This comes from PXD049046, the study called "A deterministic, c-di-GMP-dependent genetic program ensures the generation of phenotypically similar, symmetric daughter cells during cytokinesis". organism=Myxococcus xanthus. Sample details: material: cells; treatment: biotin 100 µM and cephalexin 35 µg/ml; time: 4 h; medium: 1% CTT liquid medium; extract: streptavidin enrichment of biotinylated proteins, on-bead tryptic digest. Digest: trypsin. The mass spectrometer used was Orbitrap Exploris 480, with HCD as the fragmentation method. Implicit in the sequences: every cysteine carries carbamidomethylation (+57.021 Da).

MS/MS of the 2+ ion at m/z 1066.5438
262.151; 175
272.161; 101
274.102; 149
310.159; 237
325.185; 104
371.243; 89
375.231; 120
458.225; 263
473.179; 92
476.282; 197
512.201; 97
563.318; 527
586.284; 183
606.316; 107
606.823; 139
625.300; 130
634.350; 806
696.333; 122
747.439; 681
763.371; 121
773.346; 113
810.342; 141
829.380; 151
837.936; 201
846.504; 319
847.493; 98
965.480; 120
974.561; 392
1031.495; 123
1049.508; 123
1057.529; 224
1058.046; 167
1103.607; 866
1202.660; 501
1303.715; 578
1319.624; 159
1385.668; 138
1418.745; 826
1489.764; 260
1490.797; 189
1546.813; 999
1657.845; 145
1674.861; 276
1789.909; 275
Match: LASADQGADTVEQVIASTLSR
Estimated probability: 99%
PTMs: none
Molecular formula: C88H150N26O35
Theoretical neutral mass: 2131.0757 Da
Intensity explained: 85%
Bond coverage: 17 of 20
Cleavage: one end was not made by the enzyme
Peaks accounted for: y(2) at 262.151; b(3) at 272.161; internal SAD at 274.102; b(4)-H2O at 325.185; y(3) at 375.231; b(5) at 458.225; y(4) at 476.282; y(5) at 563.318; b(6) at 586.284; b(7)-H2O at 625.300; y(6) at 634.350; b(8)-H2O at 696.333; y(7) at 747.439; b(9) at 829.380; y(16)++ at 837.936; y(8) at 846.504; y(19)-H2O++ at 965.480; y(9) at 974.561; parent-H2O++ at 1057.529; parent-NH3++ at 1058.046; y(10) at 1103.607; y(11) at 1202.660; y(12) at 1303.715; b(14) at 1385.668; y(13) at 1418.745; y(14) at 1489.764; y(15) at 1546.813; y(16)-NH3 at 1657.845; y(16) at 1674.861; y(17) at 1789.909